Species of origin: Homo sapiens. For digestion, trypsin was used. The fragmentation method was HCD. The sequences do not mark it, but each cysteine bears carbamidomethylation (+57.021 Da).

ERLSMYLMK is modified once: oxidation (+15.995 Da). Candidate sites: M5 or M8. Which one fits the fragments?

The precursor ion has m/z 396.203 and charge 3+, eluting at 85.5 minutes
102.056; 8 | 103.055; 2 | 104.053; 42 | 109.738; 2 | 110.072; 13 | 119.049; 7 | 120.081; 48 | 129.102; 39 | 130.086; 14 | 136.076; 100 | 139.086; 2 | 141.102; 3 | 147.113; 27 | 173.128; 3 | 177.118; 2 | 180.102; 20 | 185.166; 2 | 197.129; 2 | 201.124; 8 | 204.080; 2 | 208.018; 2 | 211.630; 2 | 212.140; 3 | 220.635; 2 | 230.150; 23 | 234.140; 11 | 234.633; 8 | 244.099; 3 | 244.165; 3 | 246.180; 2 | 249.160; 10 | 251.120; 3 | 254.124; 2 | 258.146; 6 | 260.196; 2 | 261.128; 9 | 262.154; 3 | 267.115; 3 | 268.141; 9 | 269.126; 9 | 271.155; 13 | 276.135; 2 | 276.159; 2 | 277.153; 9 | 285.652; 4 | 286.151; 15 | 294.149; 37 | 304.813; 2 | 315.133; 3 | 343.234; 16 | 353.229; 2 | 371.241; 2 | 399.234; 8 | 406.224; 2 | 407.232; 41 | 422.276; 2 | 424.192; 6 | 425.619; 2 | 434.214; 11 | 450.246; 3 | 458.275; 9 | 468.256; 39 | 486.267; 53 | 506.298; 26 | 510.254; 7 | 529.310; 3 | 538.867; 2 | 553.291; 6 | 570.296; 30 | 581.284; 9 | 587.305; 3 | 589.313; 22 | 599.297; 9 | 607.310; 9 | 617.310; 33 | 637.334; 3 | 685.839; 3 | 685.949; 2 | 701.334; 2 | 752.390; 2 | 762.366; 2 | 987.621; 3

y(2) at 294.149, y(3) at 407.232 and b(5) at 617.310: consistent with M8, not with M5. The site is M8, that is, ERLSMYLM[Oxidation]K.

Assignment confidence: firm
Matched peaks: a(1) = 102.056; M immonium = 104.053; y(1)-H2O = 129.102; y(1)-NH3 = 130.086; Y immonium = 136.076; y(1) = 147.113; internal-LS-CO = 173.128; internal-LS = 201.124; y(2)-CH4SO = 230.150; b(4)-H2O^2 = 234.633; internal-YL-CO = 249.160; internal-LM[Oxidation] = 261.128; b(2)-H2O = 268.141; b(2)-NH3 = 269.126; internal-YL = 277.153; y(4)^2 = 285.652; b(2) = 286.151; y(2) = 294.149; y(3)-CH4SO = 343.234; a(3) = 371.241; b(3) = 399.234; y(3) = 407.232; internal-YLM[Oxidation] = 424.192; a(4) = 458.275; b(4)-H2O = 468.256; b(4) = 486.267; y(4)-CH4SO = 506.298; y(4) = 570.296; a(5) = 589.313; b(5)-H2O = 599.297; b(5) = 617.310; y(5)-CH4SO = 637.334; y(5) = 701.334; b(6)-H2O = 762.366